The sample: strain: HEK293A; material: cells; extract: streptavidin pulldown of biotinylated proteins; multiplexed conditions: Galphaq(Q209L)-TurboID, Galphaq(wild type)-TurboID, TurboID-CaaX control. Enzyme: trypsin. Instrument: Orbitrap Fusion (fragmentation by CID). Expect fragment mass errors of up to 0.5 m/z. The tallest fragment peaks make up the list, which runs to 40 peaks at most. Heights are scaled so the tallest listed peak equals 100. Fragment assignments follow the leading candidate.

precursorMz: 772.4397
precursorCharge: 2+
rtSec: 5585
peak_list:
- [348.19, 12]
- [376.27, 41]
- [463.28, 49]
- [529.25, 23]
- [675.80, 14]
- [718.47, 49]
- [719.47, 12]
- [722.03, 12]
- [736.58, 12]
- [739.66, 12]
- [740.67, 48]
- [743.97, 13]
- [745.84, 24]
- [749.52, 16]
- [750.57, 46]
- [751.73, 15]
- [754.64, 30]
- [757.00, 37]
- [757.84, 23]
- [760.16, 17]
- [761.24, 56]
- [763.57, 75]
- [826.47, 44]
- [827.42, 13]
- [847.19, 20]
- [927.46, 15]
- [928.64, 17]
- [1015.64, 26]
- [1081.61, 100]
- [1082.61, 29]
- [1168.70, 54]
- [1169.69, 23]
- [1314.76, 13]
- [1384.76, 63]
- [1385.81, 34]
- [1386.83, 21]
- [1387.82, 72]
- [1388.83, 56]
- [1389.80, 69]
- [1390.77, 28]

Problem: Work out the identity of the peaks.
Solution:
y5	529.25
y8	826.47
y9	927.46
y11	1081.61
y12	1168.70
b1	376.27
b2	463.28
b5	718.47
b7	928.64
b8	1015.64
b10	1169.69
a1	348.19
precursor-H2O²⁺	763.57
b5 iso1	719.47
y8 iso1	827.42
y11 iso1	1082.61

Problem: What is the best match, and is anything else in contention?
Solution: (tmtpro)-ASPGTPLSPGSLR, probability 99%

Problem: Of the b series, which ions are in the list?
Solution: b1, b2, b5, b7, b8 and b10.

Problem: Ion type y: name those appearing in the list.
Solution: y5, y8, y9, y11 and y12.

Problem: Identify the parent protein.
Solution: Solute carrier organic anion transporter family member 4A1 (SLCO4A1, Q96BD0), residues 33 to 45.